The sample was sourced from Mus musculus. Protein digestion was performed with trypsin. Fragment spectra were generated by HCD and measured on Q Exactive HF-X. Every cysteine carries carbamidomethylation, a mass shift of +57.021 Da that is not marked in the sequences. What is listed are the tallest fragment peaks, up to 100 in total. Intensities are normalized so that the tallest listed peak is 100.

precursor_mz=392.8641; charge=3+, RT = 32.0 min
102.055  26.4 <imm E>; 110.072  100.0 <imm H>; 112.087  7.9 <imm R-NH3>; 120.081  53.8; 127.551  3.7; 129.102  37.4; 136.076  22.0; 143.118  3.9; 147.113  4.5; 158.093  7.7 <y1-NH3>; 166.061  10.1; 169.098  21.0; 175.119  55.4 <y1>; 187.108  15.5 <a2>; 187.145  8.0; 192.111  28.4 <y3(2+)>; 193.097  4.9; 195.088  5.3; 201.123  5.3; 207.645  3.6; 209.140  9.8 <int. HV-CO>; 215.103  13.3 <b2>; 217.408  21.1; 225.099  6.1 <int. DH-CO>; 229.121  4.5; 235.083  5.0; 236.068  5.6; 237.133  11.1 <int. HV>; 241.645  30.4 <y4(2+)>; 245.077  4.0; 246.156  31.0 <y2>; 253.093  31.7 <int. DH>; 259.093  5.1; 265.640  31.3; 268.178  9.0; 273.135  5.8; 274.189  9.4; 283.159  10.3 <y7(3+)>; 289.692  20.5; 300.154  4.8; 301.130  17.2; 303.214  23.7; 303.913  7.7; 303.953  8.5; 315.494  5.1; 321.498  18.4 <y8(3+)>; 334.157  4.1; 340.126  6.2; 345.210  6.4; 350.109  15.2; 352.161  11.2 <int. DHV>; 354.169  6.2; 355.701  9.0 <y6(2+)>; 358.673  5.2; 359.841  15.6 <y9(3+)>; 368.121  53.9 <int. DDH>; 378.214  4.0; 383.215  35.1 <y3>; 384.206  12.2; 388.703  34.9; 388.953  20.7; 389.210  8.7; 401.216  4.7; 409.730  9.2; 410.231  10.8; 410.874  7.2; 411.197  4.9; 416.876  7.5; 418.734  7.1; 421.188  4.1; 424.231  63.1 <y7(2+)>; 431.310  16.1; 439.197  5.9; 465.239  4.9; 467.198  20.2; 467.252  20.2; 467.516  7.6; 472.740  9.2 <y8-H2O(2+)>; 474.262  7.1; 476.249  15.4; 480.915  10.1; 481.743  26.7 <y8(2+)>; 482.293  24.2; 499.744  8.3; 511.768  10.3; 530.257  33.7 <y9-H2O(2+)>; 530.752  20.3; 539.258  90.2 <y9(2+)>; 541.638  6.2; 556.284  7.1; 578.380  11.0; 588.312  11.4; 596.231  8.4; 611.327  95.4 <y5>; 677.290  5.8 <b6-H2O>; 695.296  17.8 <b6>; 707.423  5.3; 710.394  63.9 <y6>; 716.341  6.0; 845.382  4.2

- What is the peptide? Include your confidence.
  VDDHVEVHAR [secure]